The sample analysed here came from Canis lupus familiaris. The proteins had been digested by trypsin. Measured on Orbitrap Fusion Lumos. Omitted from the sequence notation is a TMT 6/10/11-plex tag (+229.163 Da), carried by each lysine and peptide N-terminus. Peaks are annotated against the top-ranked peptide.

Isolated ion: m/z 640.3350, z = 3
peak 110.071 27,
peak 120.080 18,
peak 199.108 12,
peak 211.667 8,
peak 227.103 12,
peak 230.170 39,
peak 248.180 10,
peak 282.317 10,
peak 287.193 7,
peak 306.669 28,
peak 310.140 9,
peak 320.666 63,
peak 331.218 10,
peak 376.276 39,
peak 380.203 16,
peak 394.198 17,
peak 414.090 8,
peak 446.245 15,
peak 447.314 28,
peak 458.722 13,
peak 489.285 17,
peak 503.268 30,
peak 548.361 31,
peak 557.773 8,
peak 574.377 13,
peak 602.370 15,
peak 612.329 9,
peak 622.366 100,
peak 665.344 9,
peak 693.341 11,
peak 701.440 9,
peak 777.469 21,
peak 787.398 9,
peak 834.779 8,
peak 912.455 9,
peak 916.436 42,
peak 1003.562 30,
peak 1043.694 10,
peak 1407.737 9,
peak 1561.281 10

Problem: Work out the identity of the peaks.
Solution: 376.276 y1 | 447.314 y2 | 548.361 y3 | 777.469 y5 | 1003.562 y7 | 331.218 b1 | 446.245 b2 | 503.268 b3 | 320.666 b4^2 | 787.398 b5 | 394.198 b5^2 | 916.436 b6 | 458.722 b6^2 | 199.108 int. EP-CO | 227.103 int. EP | 110.071 Imm-H | 120.080 Imm-F | 230.170 cleaved tag

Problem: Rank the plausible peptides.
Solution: TN(+0.98)GHFEPETQTAK, 0.99

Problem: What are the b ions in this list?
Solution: b1, b2, b3, b4, b5 and b6.

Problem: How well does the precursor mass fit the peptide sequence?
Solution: Calculated m/z: 640.3352; error: -0.3 ppm.